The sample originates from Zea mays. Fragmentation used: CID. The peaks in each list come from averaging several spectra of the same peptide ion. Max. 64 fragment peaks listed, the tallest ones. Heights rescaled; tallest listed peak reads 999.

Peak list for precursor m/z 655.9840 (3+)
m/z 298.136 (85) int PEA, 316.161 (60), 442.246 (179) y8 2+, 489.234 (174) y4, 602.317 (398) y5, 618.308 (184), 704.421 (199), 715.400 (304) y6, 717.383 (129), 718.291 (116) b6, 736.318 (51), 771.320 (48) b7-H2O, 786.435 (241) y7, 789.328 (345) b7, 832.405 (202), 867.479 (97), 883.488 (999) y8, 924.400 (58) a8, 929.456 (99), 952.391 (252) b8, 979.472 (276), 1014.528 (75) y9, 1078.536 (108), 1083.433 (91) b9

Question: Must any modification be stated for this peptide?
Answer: No, none to report.

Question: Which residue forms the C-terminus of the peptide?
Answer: Arginine (R)

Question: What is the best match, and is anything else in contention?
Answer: FQESPEAYMPAIIAQDR (very strong)

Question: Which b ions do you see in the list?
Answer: b6, b7, b8 and b9.

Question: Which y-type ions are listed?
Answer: y4, y5, y6, y7, y8 and y9.